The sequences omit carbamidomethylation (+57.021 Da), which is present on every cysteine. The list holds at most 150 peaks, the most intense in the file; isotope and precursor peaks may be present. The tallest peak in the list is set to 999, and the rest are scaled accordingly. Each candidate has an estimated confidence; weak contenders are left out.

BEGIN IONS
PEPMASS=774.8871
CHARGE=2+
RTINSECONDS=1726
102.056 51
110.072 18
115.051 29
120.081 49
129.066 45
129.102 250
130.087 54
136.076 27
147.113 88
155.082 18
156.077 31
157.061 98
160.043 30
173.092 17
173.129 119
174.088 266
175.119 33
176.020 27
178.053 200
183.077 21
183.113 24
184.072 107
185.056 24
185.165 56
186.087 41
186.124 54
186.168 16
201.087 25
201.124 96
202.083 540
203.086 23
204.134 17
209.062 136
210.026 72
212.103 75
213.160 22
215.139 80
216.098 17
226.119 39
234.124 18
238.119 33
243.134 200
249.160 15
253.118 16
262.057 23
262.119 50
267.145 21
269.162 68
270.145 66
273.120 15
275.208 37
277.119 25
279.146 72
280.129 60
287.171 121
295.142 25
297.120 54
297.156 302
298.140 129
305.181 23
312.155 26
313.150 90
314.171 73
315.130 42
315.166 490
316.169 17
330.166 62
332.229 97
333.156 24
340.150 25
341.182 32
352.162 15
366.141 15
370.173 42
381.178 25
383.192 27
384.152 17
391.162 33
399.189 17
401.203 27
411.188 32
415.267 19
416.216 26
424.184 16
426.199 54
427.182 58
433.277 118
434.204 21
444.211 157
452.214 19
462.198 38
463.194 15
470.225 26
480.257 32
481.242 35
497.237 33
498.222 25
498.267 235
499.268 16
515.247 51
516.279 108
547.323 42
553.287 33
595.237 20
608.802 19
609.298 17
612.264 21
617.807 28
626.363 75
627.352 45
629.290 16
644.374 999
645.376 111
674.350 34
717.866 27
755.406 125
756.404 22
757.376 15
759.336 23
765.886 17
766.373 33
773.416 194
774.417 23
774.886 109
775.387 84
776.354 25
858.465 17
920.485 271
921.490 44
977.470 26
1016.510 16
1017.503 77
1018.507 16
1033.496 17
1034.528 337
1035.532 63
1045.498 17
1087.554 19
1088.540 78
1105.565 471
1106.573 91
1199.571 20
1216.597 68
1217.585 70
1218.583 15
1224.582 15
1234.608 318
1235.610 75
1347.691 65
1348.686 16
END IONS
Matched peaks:
102.06: immonium E
120.08: immonium F
129.10: y(1)-H2O
130.09: y(1)-NH3
147.11: y(1)
173.09: int(EA-CO)
173.13: int(SL-CO)
174.09: a(2)
183.08: int(EA-H2O)
183.11: int(SL-H2O)
184.07: b(2)-H2O
185.06: b(2)-NH3
186.09: int(AN)
186.12: int(GK)
201.09: int(EA)
201.12: int(SL)
202.08: b(2)
203.09: b(2) iso1
212.10: int(PN)
215.14: int(LE-CO)
216.10: int(NT)
234.12: int(NF-CO)
243.13: int(LE)
262.12: int(NF)
273.12: int(NTG)
275.21: y(2)
277.12: int(FE)
287.17: a(3)
295.14: int(PNT-H2O)
297.12: int(EAN-H2O)
297.16: b(3)-H2O
298.14: b(3)-NH3
312.16: int(SLE-H2O)
313.15: int(PNT)
314.17: int(LEA)
315.13: int(EAN)
315.17: b(3)
316.17: b(3) iso1
330.17: int(SLE)
332.23: y(3)
333.16: int(ANF)
370.17: int(PNTG)
391.16: int(NFE)
401.20: int(SLEA)
415.27: y(4)-H2O
416.22: a(4)
426.20: b(4)-H2O
427.18: b(4)-NH3
433.28: y(4)
444.21: b(4)
462.20: int(EANF)
497.24: b(5)-H2O
498.22: b(5)-NH3
498.27: int(PNTGK)
499.27: int(PNTGK) iso1
515.25: b(5)
547.32: y(5)
553.29: y(10)(2+)
608.80: y(11)-H2O(2+)
609.30: y(11)-H2O(2+) iso1
612.26: b(6)-NH3
617.81: y(11)(2+)
626.36: y(6)-H2O
627.35: y(6)-NH3
629.29: b(6)
644.37: y(6)
645.38: y(6) iso1
674.35: y(12)(2+)
717.87: y(13)(2+)
755.41: y(7)-H2O
756.40: y(7)-H2O iso1
759.34: b(7)-NH3
765.89: precursor-H2O(2+)
766.37: precursor-NH3(2+)
774.89: precursor(2+)
775.39: precursor(2+) iso1
920.49: y(8)
921.49: y(8) iso1
1016.51: y(9)-H2O
1017.50: y(9)-NH3
1018.51: y(9)-NH3 iso1
1034.53: y(9)
1035.53: y(9) iso1
1087.55: y(10)-H2O
1088.54: y(10)-NH3
1105.57: y(10)
1106.57: y(10) iso1
1216.60: y(11)-H2O
1217.59: y(11)-NH3
1218.58: y(11)-NH3 iso1
1234.61: y(11)
1235.61: y(11) iso1
1347.69: y(12)
1348.69: y(12) iso1
Assignment: NSLEANFEPNTGKK (0.99)
Mods: none
Formula: C66H105N19O24
Calculated mass: 1547.7580 Da
Explained intensity: 80%
Cleavages seen: 12 of 13
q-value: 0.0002
Species: Macrostomum lignano

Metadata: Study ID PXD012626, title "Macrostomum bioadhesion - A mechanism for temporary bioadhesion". The sample under study is from Macrostomum lignano. Sample conditions: strain: DV1; material: tail tissue; extract: deglycosylated. Enzyme used for proteolysis: trypsin. Fragment spectra were generated by HCD and measured on Q Exactive.